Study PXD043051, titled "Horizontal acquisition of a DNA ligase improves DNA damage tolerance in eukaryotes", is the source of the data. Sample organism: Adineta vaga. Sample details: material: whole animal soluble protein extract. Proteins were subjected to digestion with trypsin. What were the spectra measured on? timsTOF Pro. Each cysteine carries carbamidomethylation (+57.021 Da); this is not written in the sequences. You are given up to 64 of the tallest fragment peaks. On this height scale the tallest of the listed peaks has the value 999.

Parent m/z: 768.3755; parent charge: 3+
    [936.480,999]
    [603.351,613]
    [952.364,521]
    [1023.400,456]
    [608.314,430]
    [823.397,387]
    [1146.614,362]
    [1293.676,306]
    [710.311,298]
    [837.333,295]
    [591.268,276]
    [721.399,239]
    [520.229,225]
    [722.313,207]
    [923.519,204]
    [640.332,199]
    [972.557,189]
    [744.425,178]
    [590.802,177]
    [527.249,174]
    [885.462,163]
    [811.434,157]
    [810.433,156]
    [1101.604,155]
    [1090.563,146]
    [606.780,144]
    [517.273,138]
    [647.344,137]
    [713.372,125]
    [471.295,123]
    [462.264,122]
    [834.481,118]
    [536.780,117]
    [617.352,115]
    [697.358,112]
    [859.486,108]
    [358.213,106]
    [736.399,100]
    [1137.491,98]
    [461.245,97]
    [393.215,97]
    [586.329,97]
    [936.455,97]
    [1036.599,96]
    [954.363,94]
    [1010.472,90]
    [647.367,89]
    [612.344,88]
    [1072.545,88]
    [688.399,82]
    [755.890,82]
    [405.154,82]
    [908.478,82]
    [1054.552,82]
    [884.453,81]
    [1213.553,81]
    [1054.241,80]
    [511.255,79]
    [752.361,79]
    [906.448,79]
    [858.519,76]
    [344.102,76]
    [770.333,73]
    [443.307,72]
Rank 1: LGIPDSNIILMLADDMACNAR [0.99]
Mods: only the fixed ones
Molecular formula: C96H163N27O32S3
Monoisotopic mass: 2302.1120 Da
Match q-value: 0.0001
Precursor neutral mass: 2302.105 Da
Fragment annotation: y4 = 520.229, int. PDSNI = 527.249, y5 = 591.268, int. PDSNII = 640.332, b7 = 697.358, y6 = 722.313, b8 = 810.433, b8 M+1 = 811.434, y7 = 837.333, b9 = 923.519, y8 = 952.364, y18++ = 1010.472, y9 = 1023.400, b10 = 1036.599